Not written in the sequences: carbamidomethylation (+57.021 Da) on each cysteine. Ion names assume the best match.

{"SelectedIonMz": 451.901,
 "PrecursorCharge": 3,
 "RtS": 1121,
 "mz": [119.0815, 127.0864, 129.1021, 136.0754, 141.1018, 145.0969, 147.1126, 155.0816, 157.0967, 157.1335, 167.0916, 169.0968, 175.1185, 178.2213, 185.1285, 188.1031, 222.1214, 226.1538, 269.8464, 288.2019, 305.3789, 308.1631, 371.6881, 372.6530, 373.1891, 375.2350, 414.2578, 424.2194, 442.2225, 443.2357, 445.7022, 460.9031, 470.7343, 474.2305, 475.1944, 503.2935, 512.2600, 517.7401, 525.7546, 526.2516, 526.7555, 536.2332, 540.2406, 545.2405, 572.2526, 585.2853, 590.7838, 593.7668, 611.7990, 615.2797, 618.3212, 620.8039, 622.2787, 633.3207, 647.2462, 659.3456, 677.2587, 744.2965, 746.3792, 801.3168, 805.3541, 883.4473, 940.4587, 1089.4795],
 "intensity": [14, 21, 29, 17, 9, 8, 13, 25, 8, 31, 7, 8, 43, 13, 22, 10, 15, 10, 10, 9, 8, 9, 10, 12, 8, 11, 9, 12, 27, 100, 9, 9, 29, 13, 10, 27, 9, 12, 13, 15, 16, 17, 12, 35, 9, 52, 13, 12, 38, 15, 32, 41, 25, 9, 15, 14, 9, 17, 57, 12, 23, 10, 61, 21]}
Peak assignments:
m/z 940.4587: y8
m/z 746.3792: y6
m/z 585.2853: y10^2+
m/z 175.1185: y1
m/z 620.8039: y11^2+
m/z 611.7990: y11-18^2+
m/z 618.3212: y5
m/z 157.1335: a2
m/z 470.7343: y8^2+
m/z 503.2935: y4
m/z 442.2225: y7^2+
m/z 185.1285: b2
m/z 526.7555: y9-17^2+ 13C
m/z 526.2516: y9-17^2+
m/z 525.7546: y9-18^2+
m/z 375.2350: y3
m/z 288.2019: y2
Peptide call: IATQGHQDQSIR (confident)
Calculated monoisotopic mass: 1352.6797 Da
Share of listed intensity explained: 42%
Bonds covered: 10 of 11
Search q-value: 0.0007
Neutral mass: 1352.681 Da
Termini: one end was not made by the enzyme

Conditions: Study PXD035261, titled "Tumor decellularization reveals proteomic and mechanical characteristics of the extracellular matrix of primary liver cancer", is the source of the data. The sample derives from Homo sapiens. Proteolysis was carried out with trypsin. Instrument: Orbitrap Fusion Lumos, HCD.